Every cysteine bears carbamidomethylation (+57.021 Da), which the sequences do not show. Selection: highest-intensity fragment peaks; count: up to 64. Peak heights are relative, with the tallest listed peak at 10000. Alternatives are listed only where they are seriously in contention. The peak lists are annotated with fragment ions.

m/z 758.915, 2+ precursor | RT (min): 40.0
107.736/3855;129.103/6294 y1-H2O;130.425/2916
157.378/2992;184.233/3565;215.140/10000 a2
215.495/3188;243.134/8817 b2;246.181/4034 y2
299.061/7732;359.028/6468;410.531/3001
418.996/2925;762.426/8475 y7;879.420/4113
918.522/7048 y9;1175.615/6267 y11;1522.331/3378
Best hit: ELVEQGVSSQTIVK - 90%
Modified residues: none
Elemental formula: C65H113N17O24
Share of listed intensity explained: 54%
Backbone bonds with an ion: 5 of 13
Protein: T-complex protein 1 subunit eta (ASPBRDRAFT_44947, A0A1L9UGA7)
Residues: 114-127
Neutral mass: 1515.815 Da

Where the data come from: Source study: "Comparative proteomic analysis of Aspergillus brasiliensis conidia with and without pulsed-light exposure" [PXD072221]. The sample was taken from Aspergillus brasiliensis CBS 101740. Conditions of this sample: strain: CBS 101740; material: conidia; treatment: pulsed light; dose: 1.24 J/cm2. Protease: trypsin. The data come from Q Exactive HF.